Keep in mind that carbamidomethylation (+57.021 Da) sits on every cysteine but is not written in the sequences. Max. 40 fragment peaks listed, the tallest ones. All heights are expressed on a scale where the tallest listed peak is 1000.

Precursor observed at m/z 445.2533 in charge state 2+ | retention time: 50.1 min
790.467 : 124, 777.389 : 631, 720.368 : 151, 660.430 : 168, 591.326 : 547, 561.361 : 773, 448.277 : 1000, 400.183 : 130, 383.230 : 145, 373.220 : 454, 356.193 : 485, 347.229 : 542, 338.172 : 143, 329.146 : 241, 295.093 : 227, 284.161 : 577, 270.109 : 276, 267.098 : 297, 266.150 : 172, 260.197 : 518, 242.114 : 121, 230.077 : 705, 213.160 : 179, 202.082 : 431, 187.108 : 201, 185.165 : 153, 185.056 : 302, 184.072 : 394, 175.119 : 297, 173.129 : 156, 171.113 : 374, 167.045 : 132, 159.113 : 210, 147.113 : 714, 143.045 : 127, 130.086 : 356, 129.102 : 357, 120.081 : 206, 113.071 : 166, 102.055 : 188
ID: NDVITSIK
Estimated confidence: 99%
Next best: none
Molecular formula: C38H68N10O14
Monoisotopic mass: 888.4916 Da
Precursor mass error: +0.4 ppm
Explained intensity: 46%
Backbone bonds with an ion: 6 of 7
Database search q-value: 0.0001
Peak assignments:
ion	m/z
y4	448.277
y5	561.361
y1	147.113
b2	230.077
y3	347.229
y2	260.197
a2	202.082
y1-H2O	129.102
y1-NH3	130.086
b3	329.146
int. VI	213.160
y6	660.430
int. VI-CO	185.165

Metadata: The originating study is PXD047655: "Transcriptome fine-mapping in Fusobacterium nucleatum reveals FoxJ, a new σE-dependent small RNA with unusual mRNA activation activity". Taxonomy: Fusobacterium nucleatum subsp. nucleatum ATCC 23726. Sample conditions: strain: ATCC 23726; material: cells; genome: NZ_CP028109.1. Enzymatic digestion was performed using trypsin. The peptide ions were fragmented by HCD; the mass spectrometer was Orbitrap Fusion.